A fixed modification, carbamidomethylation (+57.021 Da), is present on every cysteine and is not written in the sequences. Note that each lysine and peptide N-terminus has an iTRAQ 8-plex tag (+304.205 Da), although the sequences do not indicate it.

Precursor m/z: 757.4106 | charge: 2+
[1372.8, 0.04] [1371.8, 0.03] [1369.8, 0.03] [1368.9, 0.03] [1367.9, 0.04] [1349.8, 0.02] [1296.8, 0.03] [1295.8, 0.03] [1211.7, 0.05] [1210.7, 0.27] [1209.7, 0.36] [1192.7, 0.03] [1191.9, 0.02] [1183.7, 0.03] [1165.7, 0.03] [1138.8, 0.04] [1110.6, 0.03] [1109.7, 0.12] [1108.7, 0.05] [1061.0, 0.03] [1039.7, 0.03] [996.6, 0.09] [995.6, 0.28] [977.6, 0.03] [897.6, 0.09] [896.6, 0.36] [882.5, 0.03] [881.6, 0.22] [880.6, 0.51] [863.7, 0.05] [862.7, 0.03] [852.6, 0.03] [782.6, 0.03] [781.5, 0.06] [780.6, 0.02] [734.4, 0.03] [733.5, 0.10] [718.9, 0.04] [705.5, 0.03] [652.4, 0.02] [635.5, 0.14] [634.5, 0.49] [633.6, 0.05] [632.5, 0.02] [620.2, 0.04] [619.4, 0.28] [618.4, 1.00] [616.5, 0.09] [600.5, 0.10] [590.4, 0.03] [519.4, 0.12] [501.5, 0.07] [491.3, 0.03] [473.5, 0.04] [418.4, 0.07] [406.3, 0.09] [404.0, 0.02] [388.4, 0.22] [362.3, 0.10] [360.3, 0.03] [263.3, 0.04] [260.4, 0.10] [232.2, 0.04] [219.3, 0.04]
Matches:
- TIDFDSLSVGR	99%
PTMs: only the fixed ones
Monoisotopic mass: 1512.8091 Da
Error: -1.6 ppm
Backbone bonds with an ion: 8 of 10
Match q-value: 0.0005
Residues whose order the peaks leave open: S6-L7, G10-R11
Fragment matches: 232.2 is y2, 418.4 is y4, 618.4 is y6, 733.5 is y7, 880.6 is y8, 995.6 is y9, 1108.7 is y10, 406.3 is b1, 519.4 is b2, 634.5 is b3, 781.5 is b4, 896.6 is b5, 1183.7 is b8, 977.6 is y9-H2O, 501.5 is b2-H2O, 616.5 is b3-H2O, 1165.7 is b8-H2O, 619.4 is y6 iso1, 635.5 is b3 iso1, 734.4 is y7 iso1, 782.6 is b4 iso1, 881.6 is y8 iso1, 897.6 is b5 iso1, 996.6 is y9 iso1

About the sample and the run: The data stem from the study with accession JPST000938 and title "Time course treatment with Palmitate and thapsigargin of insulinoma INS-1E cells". Source species: Rattus rattus. The sample: material: INS-1E insulinoma cells; strain: INS-1E. The enzyme used for digestion was trypsin. Spectra were acquired by CID fragmentation; the instrument was LTQ Orbitrap Velos. Fragment tolerance: 0.5 m/z.